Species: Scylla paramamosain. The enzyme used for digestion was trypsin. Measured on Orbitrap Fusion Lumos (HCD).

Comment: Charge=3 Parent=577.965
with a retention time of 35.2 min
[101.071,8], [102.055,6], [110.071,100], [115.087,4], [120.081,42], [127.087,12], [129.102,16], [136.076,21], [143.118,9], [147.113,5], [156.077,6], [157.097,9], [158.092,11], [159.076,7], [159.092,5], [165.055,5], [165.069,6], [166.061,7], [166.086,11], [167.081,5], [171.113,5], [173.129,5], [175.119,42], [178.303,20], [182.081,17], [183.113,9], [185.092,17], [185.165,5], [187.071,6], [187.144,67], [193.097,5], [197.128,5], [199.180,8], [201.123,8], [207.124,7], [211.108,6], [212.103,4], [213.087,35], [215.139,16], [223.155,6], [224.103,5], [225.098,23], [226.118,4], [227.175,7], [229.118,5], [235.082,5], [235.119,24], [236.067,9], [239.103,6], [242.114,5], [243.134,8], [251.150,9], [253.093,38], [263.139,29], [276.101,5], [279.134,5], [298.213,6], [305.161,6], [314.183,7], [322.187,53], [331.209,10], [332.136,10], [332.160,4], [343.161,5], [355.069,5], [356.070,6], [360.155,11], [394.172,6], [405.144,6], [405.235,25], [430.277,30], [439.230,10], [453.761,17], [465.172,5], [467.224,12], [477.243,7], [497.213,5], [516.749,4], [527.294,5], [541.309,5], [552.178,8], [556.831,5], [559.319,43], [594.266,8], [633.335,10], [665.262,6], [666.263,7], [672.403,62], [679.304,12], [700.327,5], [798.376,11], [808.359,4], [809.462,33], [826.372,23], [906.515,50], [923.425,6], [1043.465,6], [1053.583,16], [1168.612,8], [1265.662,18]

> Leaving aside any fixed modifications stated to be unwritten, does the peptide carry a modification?
None.

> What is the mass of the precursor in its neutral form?
Evaluating 3 × (m/z − 1.00728) gives 1730.873 Da.

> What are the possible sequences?
TLDHPDFPHLEVGVR
Confidence: 0.99

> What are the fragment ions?
immonium H 110.07
a2 187.14
y6 672.40
y8 906.52
y5 559.32
immonium F 120.08
y1 175.12
internal DH 253.09
internal PD 213.09
y7 809.46
y4 430.28
y7(2+) 405.24
internal HP 235.12
b7 826.37
internal DH-28 225.10
y11 1265.66
y8(2+) 453.76
internal PD-28 185.09
internal VG-28 129.10
y9 1053.58
b2 215.14
b6 679.30
b4 467.22
a7 798.38
y1-17 158.09
internal PDF 360.16
a4 439.23
y3 331.21
y11(2+) 633.34
internal HL 251.15
internal VG 157.10
internal LD-28 201.12
internal LE 243.13
y10 1168.61
internal PDFPH 594.27
internal HP-28 207.12
internal PHLE 477.24
y3-17 314.18
internal HL-28 223.16
b8 923.43
immonium E 102.06
b2-18 197.13
internal DHPD 465.17
y5-18 541.31
internal LD 229.12
internal HPDF 497.21
y9(2+) 527.29
b7-18 808.36

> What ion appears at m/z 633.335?
mz=633.335; ion=y11(2+); description=the last 11 residues (PDFPHLEVGVR), charge 2+

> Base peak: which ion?
m/z 110.071 is immonium H: the immonium ion of histidine.

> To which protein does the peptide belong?
Peptidase S1 domain-containing protein (O3P69_001225, A0AAW0UPB3), residues 196 to 210.

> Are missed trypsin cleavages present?
There are none.